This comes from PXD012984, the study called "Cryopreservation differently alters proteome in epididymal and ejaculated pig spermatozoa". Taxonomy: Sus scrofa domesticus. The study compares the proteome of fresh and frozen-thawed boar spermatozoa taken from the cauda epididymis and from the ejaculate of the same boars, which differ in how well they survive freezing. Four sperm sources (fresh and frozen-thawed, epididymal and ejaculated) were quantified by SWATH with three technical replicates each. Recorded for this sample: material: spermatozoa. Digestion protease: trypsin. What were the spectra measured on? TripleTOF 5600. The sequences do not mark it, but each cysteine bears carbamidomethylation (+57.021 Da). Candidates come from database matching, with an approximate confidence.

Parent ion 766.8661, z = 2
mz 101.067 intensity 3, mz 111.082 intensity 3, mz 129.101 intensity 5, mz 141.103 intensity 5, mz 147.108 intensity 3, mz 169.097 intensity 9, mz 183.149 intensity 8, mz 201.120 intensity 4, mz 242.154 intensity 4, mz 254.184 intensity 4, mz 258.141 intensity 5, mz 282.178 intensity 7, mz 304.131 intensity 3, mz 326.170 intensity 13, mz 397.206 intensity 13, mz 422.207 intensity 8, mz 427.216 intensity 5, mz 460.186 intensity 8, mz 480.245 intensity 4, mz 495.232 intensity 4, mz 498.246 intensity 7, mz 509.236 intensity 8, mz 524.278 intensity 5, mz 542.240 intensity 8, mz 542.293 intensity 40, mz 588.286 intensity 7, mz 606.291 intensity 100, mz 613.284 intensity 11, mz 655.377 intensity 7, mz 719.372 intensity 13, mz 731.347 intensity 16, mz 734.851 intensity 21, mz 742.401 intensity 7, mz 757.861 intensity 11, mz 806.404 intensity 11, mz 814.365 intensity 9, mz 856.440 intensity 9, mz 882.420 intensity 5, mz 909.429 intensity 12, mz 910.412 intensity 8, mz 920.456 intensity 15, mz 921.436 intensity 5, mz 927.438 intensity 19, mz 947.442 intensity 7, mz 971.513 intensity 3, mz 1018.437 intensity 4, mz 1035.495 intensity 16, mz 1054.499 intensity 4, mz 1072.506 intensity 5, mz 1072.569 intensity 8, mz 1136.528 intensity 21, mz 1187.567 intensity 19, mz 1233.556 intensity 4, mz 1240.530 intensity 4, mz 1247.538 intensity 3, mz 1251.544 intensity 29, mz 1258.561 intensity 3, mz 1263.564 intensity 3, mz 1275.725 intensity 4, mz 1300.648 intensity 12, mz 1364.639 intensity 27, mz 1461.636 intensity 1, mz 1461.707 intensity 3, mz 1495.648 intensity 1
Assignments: 422.21 (y3 +M[+15.9949]QK); 509.24 (y4 +S); 606.29 (y5 +P); 719.37 (y6 +L); 806.40 (y7 +S); 920.46 (y8 +N); 1035.50 (y9 +D); 1136.53 (y10 +T); 1251.54 (y11 +D); 1364.64 (y12 +L); 1461.71 (y13 +P); 731.35 (y13(2+)); 169.10 (b2 +AP); 282.18 (b3 +L); 397.21 (b4 +D); 613.28 (b6 +TD); 814.37 (b8 +NS); 927.44 (b9 +L); 1258.56 (b12 +PSM[+15.9949]); 129.10 (y1-18); 258.14 (y2-17); 542.29 (y5-64); 588.29 (y5-18); 655.38 (y6-64); 1018.44 (y9-17); 1233.56 (y11-18); 480.25 (b5-18); 909.43 (b9-18); 910.41 (b9-17); 1240.53 (b12-18); 141.10 (a2); 254.18 (a3); 757.86 (precursor-18(2+)); 326.17 (PLD internal); 427.22 (PLDT internal); 460.19 (PSM[+15.9949]Q internal)
Call: APLDTDNSLPSM[+15.9949]QK [confident]
Modifications: oxidation on M12; Elemental formula: C63H105N17O25S; Theoretical neutral mass: 1531.7188 Da; Precursor error: -0.8 ppm; Neutral mass: 1531.718 Da